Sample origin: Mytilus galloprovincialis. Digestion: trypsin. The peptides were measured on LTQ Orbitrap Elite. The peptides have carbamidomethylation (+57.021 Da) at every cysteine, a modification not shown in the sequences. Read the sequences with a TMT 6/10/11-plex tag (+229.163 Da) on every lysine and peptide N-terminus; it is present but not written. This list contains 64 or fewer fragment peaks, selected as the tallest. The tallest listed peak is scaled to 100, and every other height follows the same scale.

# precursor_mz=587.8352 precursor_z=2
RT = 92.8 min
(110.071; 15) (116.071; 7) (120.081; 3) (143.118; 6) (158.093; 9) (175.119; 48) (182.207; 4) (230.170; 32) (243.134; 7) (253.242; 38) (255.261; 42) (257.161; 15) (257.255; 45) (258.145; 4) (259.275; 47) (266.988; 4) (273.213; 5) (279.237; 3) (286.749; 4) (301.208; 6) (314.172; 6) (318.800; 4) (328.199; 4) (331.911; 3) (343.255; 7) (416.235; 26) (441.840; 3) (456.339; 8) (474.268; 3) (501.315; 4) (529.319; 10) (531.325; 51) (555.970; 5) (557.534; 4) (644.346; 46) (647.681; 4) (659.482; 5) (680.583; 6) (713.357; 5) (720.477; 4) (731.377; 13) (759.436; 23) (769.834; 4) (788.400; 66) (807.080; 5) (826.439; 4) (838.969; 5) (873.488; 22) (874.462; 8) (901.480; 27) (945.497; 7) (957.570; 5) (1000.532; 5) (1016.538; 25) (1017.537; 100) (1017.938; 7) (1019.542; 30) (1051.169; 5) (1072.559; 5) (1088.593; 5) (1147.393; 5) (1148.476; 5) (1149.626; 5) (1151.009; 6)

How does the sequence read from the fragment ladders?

Neutral precursor mass: 1173.656 Da, from m/z 587.8352 at charge 2+.

y series, read from the C-terminus, beginning at water plus a proton (19.018):
y1 175.119: +156.101 = R
y 531.325: +356.206 = residues not identified by this step
y 759.436: +228.111 = a gap that may be D + L/I, or E + V, or M + P (this step gives no order)
y 874.462: +115.026 = D
From the last y ion to the whole peptide (MH+): 300.20 = A with the terminal +229.16

Starting from a proton (1.007), the b series reads from the N-terminus:
b1 301.208: +300.201 = A with the terminal +229.16
b2 416.235: +115.027 = D
b3 529.319: +113.084 = L/I
b4 644.346: +115.027 = D
b5 731.377: +87.031 = S
b6 788.400: +57.023 = G
b7 901.480: +113.080 = L/I
Going from the last b ion to the whole peptide (MH+ minus water): 255.17 = a gap that may be R + V (this step gives no order)

Between the cleavages of b 901.480 and y 175.119, by the precursor mass: 99.07 = V

The matched peptide reads ADIDSGLVR and has a calculated mass of 1173.656 Da. Note that the steps do not separate L from I.

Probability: 99%
Peak annotations: 788.400 b(6); 531.325 y(5); 175.119 y(1); 644.346 b(4); 230.170 whole tag; 901.480 b(7); 416.235 b(2); 759.436 y(7); 873.488 a(7); 257.161 y(2)-NH3; 731.377 b(5); 529.319 b(3); 158.093 y(1)-NH3; 874.462 y(8); 301.208 b(1); 273.213 a(1); 258.145 internal SGL